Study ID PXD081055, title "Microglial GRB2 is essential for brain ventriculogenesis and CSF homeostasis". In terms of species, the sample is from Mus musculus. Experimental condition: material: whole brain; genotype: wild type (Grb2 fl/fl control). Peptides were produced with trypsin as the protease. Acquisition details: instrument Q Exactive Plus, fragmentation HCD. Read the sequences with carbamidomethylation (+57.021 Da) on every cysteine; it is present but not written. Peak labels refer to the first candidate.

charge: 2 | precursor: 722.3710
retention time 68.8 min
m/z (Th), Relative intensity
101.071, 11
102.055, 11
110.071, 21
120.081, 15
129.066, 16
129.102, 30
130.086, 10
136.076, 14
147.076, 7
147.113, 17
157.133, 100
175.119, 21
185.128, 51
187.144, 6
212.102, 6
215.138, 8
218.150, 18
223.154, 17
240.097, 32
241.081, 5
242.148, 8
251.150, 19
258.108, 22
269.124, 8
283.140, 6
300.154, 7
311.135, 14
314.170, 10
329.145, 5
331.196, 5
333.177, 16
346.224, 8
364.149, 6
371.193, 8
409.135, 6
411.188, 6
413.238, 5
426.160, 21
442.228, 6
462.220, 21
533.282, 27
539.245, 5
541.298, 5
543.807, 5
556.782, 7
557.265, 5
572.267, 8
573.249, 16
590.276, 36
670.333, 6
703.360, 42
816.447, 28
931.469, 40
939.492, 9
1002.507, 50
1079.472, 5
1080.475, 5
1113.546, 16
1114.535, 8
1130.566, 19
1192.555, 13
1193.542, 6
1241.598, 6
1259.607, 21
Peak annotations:
- 157.133: a2
- 185.128: b2
- 1002.507: y9
- 703.360: y6
- 931.469: y8
- 590.276: y5
- 240.097: int. EQ-18
- 129.102: y1-18
- 816.447: y7
- 258.108: int. EQ
- 462.220: y4
- 1259.607: y11
- 1130.566: y10
- 218.150: y2
- 147.113: y1
- 573.249: y5-17
- 1113.546: y10-17
- 333.177: y3
- 311.135: int. EQA-18
- 102.055: immonium E
- 101.071: immonium Q
- 130.086: y1-17
- 314.170: b3
- 371.193: int. IEQ
- 572.267: y5-18
- 242.148: int. LQ
- 556.782: y10-18(2+)
- 300.154: int. ADL
- 1241.598: y11-18
- 442.228: b4
- 413.238: int. ADLL
- 329.145: int. EQA
Assignment: AIEQADLLQEDAK
P(correct): 99%
Chemical formula: C61H102N16O24
Monoisotopic mass: 1442.7253 Da
Precursor error: +1.5 ppm
Bonds covered: 11 of 12
From protein: AP-1 complex subunit sigma-2 (Ap1s2, Q9DB50)
Location: 133-145
Organism: Mus musculus
Precursor neutral mass: 1442.727 Da